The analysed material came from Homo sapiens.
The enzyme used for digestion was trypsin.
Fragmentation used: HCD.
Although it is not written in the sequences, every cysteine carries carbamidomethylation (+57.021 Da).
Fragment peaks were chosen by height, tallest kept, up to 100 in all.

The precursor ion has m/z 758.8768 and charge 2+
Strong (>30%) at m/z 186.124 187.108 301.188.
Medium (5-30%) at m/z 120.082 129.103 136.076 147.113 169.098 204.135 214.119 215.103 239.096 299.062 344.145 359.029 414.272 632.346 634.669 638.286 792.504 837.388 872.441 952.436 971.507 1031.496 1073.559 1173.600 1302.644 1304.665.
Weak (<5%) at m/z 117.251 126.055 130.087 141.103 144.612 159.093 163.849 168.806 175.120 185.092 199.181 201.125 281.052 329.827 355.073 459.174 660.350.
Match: N[Deamidated]VETTVDEDVLPGK
How sure: 99%
Runners-up: n/a
Mods: deamidation on N1
Calculated monoisotopic mass: 1515.7304 Da
Error: +5.7 ppm
Source protein: Glycoprotein integral membrane protein 1 (GINM1, Q9NU53)
Position in protein: 211-224
Species: Homo sapiens
Precursor neutral mass: 1515.739 Da
Residues the ladder does not order: N1-V2, D7-V10
Interpreted peaks:
m/z 147.113: y1 +K
m/z 204.135: y2 +G
m/z 301.188: y3 +P
m/z 414.272: y4 +L
m/z 872.441: y8
m/z 971.507: y9 +V
m/z 1173.600: y11 +TT
m/z 1302.644: y12 +E
m/z 215.103: b2 +N[Deamidated]V
m/z 344.145: b3 +E
m/z 129.103: y1-H2O
m/z 130.087: y1-NH3
m/z 186.124: y2-H2O
m/z 187.108: a2
m/z 201.125: internal TV
m/z 459.174: internal VDED